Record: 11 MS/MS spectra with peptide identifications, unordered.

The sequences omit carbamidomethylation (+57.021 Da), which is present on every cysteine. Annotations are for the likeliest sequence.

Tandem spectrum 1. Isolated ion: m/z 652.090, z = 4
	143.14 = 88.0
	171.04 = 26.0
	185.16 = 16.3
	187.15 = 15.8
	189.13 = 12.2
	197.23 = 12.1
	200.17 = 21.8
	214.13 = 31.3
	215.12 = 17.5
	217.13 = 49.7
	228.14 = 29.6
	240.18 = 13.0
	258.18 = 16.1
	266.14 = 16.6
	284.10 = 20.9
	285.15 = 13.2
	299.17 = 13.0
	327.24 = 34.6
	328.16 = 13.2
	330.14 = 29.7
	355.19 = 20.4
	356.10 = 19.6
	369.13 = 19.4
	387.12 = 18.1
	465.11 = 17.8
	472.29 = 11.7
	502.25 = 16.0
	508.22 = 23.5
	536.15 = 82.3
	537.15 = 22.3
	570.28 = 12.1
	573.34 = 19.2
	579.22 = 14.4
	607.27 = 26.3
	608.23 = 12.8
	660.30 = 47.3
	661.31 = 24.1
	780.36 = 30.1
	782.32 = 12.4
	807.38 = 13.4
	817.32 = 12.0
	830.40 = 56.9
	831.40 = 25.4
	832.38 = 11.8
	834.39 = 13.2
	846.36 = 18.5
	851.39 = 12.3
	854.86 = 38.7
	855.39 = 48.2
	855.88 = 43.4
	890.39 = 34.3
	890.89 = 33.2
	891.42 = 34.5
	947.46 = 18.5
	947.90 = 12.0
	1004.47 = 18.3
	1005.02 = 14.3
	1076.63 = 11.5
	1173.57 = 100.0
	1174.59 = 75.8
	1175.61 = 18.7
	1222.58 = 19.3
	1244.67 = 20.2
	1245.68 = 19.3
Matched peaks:
m/z 284.10: y2 +HK
m/z 355.19: y3 +A
m/z 502.25: y4 +F
m/z 573.34: y5 +A
m/z 660.30: y6 +S
m/z 830.40: y8 +GL
m/z 1076.63: y10 +FV
m/z 1173.57: y11 +P
m/z 1244.67: y12 +A
m/z 855.39: y16++
m/z 890.39: y17++ +A
m/z 947.46: y18++ +L
m/z 1004.47: y19++ +N
m/z 171.04: b2 +GI
m/z 258.18: b3 +S
m/z 387.12: b4 +E
m/z 266.14: y2-H2O
m/z 240.18: b3-H2O
m/z 369.13: b4-H2O
m/z 143.14: a2
m/z 661.31: y6 13C
m/z 831.40: y8 13C
m/z 1245.68: y12 13C
Candidates, best first: {"GISEIVNLAPDDHAPFVGLSAFAHK": 0.99}
Molecular formula: C119H181N31O35 | Bonds covered: 16 of 24 | Measured neutral mass: 2604.331 Da

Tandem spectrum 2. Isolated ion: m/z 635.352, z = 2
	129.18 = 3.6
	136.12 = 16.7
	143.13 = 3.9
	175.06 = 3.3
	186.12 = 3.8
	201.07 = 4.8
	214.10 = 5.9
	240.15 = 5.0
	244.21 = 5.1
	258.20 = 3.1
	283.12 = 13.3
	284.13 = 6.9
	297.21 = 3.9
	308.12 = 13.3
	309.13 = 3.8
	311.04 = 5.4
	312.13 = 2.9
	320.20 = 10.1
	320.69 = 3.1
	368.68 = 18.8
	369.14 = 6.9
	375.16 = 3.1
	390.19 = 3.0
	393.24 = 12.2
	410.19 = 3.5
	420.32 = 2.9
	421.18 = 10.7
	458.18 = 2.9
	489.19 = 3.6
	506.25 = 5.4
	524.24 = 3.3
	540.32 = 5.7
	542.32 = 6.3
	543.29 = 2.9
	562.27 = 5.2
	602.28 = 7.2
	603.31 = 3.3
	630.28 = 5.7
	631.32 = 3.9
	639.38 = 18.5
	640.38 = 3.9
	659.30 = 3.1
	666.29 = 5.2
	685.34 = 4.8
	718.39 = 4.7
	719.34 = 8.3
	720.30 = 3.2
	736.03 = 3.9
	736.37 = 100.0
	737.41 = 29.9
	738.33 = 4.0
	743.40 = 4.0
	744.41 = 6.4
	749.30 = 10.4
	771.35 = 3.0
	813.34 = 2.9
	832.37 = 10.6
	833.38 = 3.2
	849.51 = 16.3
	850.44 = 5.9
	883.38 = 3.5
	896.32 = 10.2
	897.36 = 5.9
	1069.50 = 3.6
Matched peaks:
m/z 175.06: y1 +R
m/z 542.32: y6
m/z 639.38: y7 +P
m/z 320.20: y7++
m/z 736.37: y8 +P
m/z 368.68: y8++
m/z 849.51: y9 +L
m/z 1069.50: y11 +GY
m/z 201.07: b2 +IS
m/z 258.20: b3 +G
m/z 421.18: b4 +Y
m/z 631.32: b6 +LP
m/z 410.19: y4-H2O
m/z 718.39: y8-H2O
m/z 719.34: y8-NH3
m/z 240.15: b3-H2O
m/z 393.24: a4
m/z 506.25: a5
m/z 136.12: immonium Y
m/z 543.29: y6 13C
m/z 640.38: y7 13C
m/z 720.30: y8-NH3 13C
m/z 737.41: y8 13C
m/z 850.44: y9 13C
Candidates, best first: {"ISGYLPPGGPGVR": 0.99}
Molecular formula: C58H92N16O16 | Bonds covered: 7 of 12 | Measured neutral mass: 1268.689 Da

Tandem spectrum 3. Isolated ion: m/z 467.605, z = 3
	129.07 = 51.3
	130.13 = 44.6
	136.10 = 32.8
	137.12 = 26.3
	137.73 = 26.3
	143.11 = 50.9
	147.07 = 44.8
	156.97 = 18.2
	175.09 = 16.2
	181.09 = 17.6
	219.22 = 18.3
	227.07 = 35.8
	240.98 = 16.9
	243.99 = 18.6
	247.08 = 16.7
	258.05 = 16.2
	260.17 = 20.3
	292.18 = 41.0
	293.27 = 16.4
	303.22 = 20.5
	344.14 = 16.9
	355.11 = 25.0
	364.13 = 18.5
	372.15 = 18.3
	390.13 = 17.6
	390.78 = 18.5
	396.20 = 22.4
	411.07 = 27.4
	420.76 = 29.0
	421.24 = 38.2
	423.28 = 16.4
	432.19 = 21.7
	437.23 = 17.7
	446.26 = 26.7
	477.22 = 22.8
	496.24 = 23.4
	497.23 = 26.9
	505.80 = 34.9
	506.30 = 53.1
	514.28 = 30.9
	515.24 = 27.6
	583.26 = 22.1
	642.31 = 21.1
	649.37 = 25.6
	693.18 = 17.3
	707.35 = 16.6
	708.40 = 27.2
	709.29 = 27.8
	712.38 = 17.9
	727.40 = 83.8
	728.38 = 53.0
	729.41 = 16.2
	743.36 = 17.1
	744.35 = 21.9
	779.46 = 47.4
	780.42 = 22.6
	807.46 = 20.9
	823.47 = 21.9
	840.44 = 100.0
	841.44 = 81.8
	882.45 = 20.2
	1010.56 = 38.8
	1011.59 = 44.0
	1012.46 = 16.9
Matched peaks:
m/z 147.07: y1 +K
m/z 303.22: y3 +VG
m/z 514.28: y5 +PN
m/z 727.40: y7 +GR
m/z 364.13: y7++
m/z 840.44: y8 +I
m/z 421.24: y8++
m/z 477.22: y9++ +I
m/z 1010.56: y10 +G
m/z 506.30: y10++
m/z 292.18: b3 +SGF
m/z 129.07: y1-H2O
m/z 496.24: y5-H2O
m/z 823.47: y8-NH3
Candidates, best first: {"SGFVGIIGRPNVGK": 0.99}
Molecular formula: C63H105N19O17 | Bonds covered: 8 of 13 | Measured neutral mass: 1399.793 Da

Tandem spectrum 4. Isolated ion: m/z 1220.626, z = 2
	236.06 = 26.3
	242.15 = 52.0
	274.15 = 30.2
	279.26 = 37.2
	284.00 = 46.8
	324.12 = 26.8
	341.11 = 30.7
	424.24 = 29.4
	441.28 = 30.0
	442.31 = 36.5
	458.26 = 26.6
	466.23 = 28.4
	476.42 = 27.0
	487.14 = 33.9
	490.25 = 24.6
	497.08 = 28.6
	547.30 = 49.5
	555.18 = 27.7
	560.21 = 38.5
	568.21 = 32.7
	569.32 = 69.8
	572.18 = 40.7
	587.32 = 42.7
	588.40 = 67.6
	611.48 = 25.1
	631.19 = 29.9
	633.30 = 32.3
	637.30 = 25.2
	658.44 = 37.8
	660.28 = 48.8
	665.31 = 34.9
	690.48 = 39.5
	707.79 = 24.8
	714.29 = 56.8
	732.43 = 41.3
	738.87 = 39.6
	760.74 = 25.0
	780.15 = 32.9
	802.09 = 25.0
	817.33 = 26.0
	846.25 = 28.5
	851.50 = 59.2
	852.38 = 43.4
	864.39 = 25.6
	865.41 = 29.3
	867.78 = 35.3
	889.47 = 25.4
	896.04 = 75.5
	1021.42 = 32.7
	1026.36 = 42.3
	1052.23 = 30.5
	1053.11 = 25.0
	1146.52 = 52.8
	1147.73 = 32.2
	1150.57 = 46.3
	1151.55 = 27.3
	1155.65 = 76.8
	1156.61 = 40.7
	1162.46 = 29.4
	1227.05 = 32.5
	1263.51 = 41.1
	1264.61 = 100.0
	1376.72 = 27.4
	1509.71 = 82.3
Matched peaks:
m/z 714.29: y6
m/z 851.50: y7 +H
m/z 1021.42: y9 +AV
m/z 1150.57: y10 +E
m/z 1263.51: y11 +L
m/z 1376.72: y12 +L
m/z 555.18: b6-H2O
m/z 458.26: a5
m/z 1151.55: y10 13C
Candidates, best first: {"IEGADSQSLYLLEAVHKPEGQR": 0.90}
Molecular formula: C106H170N30O36 | Bonds covered: 6 of 21 | Measured neutral mass: 2439.237 Da

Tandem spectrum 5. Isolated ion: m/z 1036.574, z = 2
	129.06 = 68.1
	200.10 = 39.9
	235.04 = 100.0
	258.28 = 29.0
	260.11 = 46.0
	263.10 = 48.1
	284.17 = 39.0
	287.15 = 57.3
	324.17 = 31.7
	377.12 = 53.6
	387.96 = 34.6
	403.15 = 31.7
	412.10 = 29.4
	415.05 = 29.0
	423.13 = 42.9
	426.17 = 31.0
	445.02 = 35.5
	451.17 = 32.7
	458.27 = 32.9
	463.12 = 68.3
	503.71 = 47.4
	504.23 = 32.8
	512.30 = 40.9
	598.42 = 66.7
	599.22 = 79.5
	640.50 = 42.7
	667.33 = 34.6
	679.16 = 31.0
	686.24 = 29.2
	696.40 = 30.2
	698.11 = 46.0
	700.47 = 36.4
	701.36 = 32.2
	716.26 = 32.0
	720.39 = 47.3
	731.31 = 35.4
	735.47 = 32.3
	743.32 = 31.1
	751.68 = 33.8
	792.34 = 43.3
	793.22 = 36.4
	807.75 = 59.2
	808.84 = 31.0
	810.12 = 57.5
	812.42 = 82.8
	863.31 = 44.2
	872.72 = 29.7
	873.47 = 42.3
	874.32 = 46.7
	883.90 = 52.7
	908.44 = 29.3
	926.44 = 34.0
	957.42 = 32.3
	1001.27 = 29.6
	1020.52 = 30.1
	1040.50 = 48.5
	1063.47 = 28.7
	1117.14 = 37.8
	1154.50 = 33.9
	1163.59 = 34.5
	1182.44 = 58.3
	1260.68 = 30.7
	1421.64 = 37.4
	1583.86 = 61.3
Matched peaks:
m/z 260.11: y2 +LK
m/z 872.72: y8
m/z 1260.68: y11 +QFI
m/z 263.10: b2 +DF
m/z 377.12: b3 +N
m/z 812.42: b7
m/z 129.06: y1-H2O
m/z 686.24: y12-H2O++
m/z 667.33: b6-NH3
m/z 235.04: a2
Candidates, best first: {"DFNLPPQQFITILVADLK": 0.90}
Molecular formula: C98H154N22O27 | Bonds covered: 5 of 17 | Measured neutral mass: 2071.133 Da

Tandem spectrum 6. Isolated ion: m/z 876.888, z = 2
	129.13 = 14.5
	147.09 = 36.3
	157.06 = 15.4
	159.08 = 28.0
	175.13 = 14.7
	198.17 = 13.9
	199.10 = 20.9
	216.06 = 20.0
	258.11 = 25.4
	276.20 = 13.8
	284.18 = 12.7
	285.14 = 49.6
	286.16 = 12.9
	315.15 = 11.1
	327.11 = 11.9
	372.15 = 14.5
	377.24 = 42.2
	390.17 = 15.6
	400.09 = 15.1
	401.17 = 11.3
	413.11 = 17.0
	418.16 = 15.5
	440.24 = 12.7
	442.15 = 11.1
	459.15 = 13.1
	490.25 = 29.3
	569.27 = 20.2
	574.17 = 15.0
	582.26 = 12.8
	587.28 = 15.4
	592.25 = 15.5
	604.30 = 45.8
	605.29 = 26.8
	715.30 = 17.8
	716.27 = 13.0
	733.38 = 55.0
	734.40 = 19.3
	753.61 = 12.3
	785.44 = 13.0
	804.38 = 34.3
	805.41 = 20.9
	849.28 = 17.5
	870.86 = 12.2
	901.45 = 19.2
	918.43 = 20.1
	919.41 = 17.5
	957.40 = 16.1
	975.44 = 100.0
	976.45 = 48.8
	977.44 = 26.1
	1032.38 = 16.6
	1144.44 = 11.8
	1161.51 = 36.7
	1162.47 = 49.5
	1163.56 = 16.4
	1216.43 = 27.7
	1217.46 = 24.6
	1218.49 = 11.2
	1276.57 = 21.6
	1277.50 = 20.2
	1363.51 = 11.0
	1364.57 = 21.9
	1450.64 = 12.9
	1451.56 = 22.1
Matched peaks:
m/z 276.20: y2 +EK
m/z 377.24: y3 +T
m/z 490.25: y4 +L
m/z 604.30: y5 +N
m/z 733.38: y6 +E
m/z 804.38: y7 +A
m/z 918.43: y8 +N
m/z 975.44: y9 +G
m/z 1161.51: y10 +W
m/z 1276.57: y11 +D
m/z 1363.51: y12 +S
m/z 1450.64: y13 +S
m/z 175.13: b2 +SS
m/z 390.17: b4 +QS
m/z 592.25: b6 +SD
m/z 129.13: y1-H2O
m/z 258.11: y2-H2O
m/z 587.28: y5-NH3
m/z 715.30: y6-H2O
m/z 901.45: y8-NH3
m/z 957.40: y9-H2O
m/z 157.06: b2-H2O
m/z 285.14: b3-H2O
m/z 372.15: b4-H2O
m/z 459.15: b5-H2O
m/z 574.17: b6-H2O
m/z 147.09: y1 or a2
m/z 159.08: immonium W
m/z 734.40: y6 13C
m/z 805.41: y7 13C
m/z 976.45: y9 13C
m/z 1277.50: y11 13C
Candidates, best first: {"SSQSSDWGNAENLTEK": 0.99}
Molecular formula: C71H109N21O31 | Bonds covered: 13 of 15 | Measured neutral mass: 1751.761 Da

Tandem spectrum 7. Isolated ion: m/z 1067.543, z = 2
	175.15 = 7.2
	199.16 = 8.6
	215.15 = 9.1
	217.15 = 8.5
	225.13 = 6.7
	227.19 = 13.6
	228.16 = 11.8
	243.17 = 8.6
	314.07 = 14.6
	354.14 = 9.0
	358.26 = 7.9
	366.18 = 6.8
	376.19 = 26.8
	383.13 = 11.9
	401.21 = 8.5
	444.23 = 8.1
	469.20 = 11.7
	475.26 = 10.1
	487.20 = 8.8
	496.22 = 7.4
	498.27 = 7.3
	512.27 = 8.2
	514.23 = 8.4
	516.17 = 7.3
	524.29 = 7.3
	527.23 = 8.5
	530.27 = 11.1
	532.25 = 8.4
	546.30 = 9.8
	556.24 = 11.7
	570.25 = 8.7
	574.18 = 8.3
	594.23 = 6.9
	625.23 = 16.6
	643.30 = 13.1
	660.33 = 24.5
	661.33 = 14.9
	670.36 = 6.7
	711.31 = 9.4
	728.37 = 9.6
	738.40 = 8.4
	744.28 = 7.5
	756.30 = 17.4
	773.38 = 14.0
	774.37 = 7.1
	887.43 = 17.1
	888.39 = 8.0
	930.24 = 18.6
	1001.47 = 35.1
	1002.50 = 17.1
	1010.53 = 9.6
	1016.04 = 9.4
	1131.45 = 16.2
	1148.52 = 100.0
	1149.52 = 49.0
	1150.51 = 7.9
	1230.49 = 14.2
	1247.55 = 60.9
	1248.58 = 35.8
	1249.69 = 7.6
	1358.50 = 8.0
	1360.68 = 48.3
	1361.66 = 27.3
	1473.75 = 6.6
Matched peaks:
m/z 175.15: y1 +R
m/z 376.19: y3 +SN
m/z 475.26: y4 +V
m/z 546.30: y5 +A
m/z 660.33: y6 +N
m/z 773.38: y7 +I
m/z 1001.47: y9 +NN
m/z 1148.52: y10 +F
m/z 1360.68: y12 +LV
m/z 1473.75: y13 +L
m/z 243.17: b2 +EI
m/z 487.20: b4 +ED
m/z 574.18: b5 +S
m/z 1361.66: b12
m/z 358.26: y3-H2O
m/z 1131.45: y10-NH3
m/z 728.37: y13-H2O++
m/z 225.13: b2-H2O
m/z 354.14: b3-H2O
m/z 469.20: b4-H2O
m/z 556.24: b5-H2O
m/z 756.30: b7-H2O
m/z 215.15: a2
m/z 643.30: y6-NH3 or b6-H2O
m/z 887.43: b8 or y8
m/z 1230.49: b11-NH3 or y11-NH3
m/z 1247.55: y11 or b11
m/z 1002.50: y9 13C
m/z 1149.52: y10 13C
Candidates, best first: {"EIEDSSLLVFNNINAVSNR": 0.99}
Molecular formula: C91H148N26O33 | Bonds covered: 13 of 18 | Measured neutral mass: 2133.071 Da

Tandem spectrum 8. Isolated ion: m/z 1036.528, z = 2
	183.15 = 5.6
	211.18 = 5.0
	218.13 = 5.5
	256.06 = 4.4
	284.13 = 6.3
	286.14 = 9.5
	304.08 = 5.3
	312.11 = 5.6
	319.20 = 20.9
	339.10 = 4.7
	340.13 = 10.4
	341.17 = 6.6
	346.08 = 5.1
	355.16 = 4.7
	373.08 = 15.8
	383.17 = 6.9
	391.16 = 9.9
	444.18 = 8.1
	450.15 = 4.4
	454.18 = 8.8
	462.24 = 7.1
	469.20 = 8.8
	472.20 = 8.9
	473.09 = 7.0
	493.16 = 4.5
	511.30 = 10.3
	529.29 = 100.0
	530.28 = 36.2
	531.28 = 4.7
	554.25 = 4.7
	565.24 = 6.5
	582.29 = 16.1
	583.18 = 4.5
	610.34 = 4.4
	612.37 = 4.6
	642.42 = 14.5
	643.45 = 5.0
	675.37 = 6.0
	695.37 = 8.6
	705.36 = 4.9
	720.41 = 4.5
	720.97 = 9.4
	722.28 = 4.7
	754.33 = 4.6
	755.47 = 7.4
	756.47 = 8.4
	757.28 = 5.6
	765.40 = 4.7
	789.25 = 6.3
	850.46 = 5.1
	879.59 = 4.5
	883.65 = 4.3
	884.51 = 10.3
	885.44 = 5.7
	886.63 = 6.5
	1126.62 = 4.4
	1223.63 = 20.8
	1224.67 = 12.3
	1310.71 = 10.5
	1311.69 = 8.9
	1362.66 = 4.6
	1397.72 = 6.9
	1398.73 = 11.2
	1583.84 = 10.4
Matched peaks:
m/z 218.13: y2 +AK
m/z 319.20: y3 +T
m/z 529.29: y5 +PL
m/z 642.42: y6 +L
m/z 755.47: y7 +L
m/z 884.51: y8 +E
m/z 1126.62: y10 +NQ
m/z 1223.63: y11 +P
m/z 612.37: y11++
m/z 1310.71: y12 +S
m/z 1397.72: y13 +S
m/z 304.08: b3 +STD
m/z 391.16: b4 +S
m/z 675.37: b7 +VGQ
m/z 511.30: y5-H2O
m/z 286.14: b3-H2O
m/z 373.08: b4-H2O
m/z 472.20: b5-H2O
m/z 462.24: a5
m/z 530.28: y5 13C
m/z 643.45: y6 13C
m/z 885.44: y8 13C
m/z 1224.67: y11 13C
m/z 1311.69: y12 13C
Candidates, best first: {"STDSVGQSSPNQELLPLTAK": 0.99}
Molecular formula: C87H146N24O34 | Bonds covered: 12 of 19 | Measured neutral mass: 2071.041 Da

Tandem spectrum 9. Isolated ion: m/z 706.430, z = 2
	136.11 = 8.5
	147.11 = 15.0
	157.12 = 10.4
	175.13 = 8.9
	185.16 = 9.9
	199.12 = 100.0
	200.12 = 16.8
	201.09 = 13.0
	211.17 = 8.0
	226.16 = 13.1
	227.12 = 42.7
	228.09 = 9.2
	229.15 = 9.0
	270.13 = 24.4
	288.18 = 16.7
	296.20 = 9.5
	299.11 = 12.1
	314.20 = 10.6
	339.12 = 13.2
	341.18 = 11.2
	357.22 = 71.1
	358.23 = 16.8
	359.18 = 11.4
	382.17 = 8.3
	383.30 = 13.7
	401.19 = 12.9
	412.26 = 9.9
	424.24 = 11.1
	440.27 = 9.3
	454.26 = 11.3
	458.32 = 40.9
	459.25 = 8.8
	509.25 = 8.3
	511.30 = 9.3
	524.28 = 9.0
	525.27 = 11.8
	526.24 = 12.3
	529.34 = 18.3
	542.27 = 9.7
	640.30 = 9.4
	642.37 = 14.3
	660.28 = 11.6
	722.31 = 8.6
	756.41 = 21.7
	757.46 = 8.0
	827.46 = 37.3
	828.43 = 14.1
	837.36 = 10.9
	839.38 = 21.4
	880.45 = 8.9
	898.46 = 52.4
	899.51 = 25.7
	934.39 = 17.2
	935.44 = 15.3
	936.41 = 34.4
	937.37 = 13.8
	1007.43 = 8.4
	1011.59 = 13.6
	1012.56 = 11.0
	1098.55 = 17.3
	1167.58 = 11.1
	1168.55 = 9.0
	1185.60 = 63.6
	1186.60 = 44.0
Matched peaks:
m/z 147.11: y1 +K
m/z 357.22: y3 +PI
m/z 458.32: y4 +T
m/z 529.34: y5 +A
m/z 642.37: y6 +L
m/z 756.41: y7 +N
m/z 827.46: y8 +A
m/z 898.46: y9 +A
m/z 1011.59: y10 +L
m/z 1098.55: y11 +S
m/z 1185.60: y12 +S
m/z 227.12: b2 +LI
m/z 314.20: b3 +S
m/z 401.19: b4 +S
m/z 339.12: y3-H2O
m/z 440.27: y4-H2O
m/z 511.30: y5-H2O
m/z 880.45: y9-H2O
m/z 296.20: b3-H2O
m/z 936.41: b10-H2O
m/z 199.12: a2
m/z 358.23: y3 13C
m/z 459.25: y4 13C
m/z 757.46: y7 13C
m/z 828.43: y8 13C
m/z 899.51: y9 13C
m/z 937.37: b10-H2O 13C
m/z 1012.56: y10 13C
m/z 1186.60: y12 13C
Candidates, best first: {"LISSLAANLATPIK": 0.99}
Molecular formula: C64H114N16O19 | Bonds covered: 11 of 13 | Measured neutral mass: 1410.845 Da

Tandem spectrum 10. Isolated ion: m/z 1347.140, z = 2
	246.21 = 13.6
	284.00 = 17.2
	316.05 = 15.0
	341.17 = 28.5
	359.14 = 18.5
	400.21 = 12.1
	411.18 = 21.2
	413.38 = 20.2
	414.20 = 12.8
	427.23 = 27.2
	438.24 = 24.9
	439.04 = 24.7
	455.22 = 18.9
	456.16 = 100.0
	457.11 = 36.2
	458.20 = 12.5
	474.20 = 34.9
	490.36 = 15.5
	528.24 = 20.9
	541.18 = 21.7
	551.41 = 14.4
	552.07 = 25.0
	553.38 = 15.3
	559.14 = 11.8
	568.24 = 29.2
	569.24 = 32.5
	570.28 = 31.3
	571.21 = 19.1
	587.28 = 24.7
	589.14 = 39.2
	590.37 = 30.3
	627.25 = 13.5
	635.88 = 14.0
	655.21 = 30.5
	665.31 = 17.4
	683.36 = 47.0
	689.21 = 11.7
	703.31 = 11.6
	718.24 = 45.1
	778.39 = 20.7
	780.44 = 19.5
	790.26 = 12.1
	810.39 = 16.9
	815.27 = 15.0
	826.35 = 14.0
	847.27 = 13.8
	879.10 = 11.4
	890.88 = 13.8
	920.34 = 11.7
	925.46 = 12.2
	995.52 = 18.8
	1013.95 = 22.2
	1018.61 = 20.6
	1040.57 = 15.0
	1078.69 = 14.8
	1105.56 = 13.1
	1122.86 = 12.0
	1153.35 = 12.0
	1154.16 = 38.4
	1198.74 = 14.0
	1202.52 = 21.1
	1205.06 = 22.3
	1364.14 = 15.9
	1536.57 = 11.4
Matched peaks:
m/z 474.20: y4
m/z 589.14: y5 +D
m/z 718.24: y6 +E
m/z 1018.61: y9 +QTA
m/z 655.21: y12++ +GSF
m/z 359.14: b3 +EDN
m/z 587.28: b5 +DL
m/z 341.17: b3-H2O
m/z 569.24: b5-H2O
m/z 683.36: b6-NH3
m/z 559.14: a5
m/z 456.16: b4-H2O or y4-H2O
Candidates, best first: {"EDNDLIIDVNQDGSFQTAEDLTLK": 0.85, "another sequence or form": 0.15}
Molecular formula: C114H181N29O46 | Bonds covered: 7 of 23 | Measured neutral mass: 2692.265 Da

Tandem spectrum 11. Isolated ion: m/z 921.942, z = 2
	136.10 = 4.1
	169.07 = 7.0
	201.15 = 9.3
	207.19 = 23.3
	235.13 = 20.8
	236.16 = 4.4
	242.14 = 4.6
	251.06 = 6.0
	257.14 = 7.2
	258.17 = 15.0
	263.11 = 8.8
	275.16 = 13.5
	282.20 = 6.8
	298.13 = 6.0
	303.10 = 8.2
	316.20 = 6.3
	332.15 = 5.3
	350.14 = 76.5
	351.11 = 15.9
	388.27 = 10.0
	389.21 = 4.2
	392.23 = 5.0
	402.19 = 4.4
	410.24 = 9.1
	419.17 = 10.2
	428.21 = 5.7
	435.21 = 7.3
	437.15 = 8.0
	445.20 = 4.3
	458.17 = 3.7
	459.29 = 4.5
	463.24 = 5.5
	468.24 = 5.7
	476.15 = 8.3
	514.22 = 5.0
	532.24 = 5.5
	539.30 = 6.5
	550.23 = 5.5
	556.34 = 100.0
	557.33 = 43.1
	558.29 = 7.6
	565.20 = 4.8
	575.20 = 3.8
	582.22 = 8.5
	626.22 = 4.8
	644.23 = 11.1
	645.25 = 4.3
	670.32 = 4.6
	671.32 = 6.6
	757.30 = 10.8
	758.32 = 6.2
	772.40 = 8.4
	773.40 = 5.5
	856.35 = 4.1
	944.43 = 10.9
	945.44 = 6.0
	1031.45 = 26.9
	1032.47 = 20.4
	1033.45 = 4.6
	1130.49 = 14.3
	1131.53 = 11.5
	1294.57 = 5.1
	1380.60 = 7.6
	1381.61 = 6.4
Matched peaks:
m/z 275.16: y2 +QK
m/z 388.27: y3 +I
m/z 459.29: y4 +A
m/z 556.34: y5 +P
m/z 671.32: y6 +D
m/z 772.40: y7 +T
m/z 944.43: y9 +GD
m/z 1031.45: y10 +S
m/z 1130.49: y11 +V
m/z 1380.60: y13 +SY
m/z 235.13: b2 +SF
m/z 350.14: b3 +D
m/z 463.24: b4 +I
m/z 550.23: b5 +S
m/z 257.14: y2-H2O
m/z 258.17: y2-NH3
m/z 539.30: y5-NH3
m/z 332.15: b3-H2O
m/z 445.20: b4-H2O
m/z 532.24: b5-H2O
m/z 207.19: a2
m/z 435.21: a4
m/z 136.10: immonium Y
m/z 351.11: b3 13C
m/z 557.33: y5 13C
m/z 945.44: y9 13C
m/z 1032.47: y10 13C
m/z 1131.53: y11 13C
m/z 1381.61: y13 13C
Candidates, best first: {"SFDISYVSGDTDPAIQK": 0.99}
Molecular formula: C81H123N19O30 | Bonds covered: 13 of 16 | Measured neutral mass: 1841.869 Da

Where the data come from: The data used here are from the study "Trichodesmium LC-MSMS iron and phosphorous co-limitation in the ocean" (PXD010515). Source species: Trichodesmium erythraeum IMS101. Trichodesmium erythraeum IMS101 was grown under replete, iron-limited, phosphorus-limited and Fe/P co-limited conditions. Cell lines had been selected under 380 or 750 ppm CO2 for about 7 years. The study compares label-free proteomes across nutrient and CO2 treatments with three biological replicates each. Recorded for this sample: strain: IMS101. The protein sample was treated with trypsin for digestion. MS instrument: Orbitrap Fusion. Low-resolution MS/MS; allow 0.5 m/z on fragment masses.